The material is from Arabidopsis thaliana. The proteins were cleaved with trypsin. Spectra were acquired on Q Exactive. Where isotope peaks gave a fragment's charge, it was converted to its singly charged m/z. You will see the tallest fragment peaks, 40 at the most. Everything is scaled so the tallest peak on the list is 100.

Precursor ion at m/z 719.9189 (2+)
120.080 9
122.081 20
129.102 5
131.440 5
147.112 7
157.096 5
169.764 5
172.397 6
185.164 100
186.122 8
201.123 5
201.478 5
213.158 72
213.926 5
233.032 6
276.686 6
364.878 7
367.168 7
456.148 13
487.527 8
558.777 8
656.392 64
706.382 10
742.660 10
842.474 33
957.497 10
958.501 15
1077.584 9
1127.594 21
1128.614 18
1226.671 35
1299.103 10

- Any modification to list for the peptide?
  No, nothing to report.

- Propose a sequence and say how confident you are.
  VIVGLDWPLGELK
Assignment confidence: 0.99

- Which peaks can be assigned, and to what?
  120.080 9 ?
122.081 20 ?
129.102 5 y1-H2O+
131.440 5 ?
147.112 7 y1+
157.096 5 internal VG
169.764 5 ?
172.397 6 ?
185.164 100 a2+
186.122 8 ?
201.123 5 ?
201.478 5 ?
213.158 72 b2+
213.926 5 ?
233.032 6 ?
276.686 6 ?
364.878 7 ?
367.168 7 ?
456.148 13 ?
487.527 8 ?
558.777 8 ?
656.392 64 y6+
706.382 10 ?
742.660 10 ?
842.474 33 y7+
957.497 10 y8+
958.501 15 ?
1077.584 9 ?
1127.594 21 y10+
1128.614 18 ?
1226.671 35 y11+
1299.103 10 ?

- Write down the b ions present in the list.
  b2.

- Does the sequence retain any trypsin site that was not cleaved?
  No site was missed.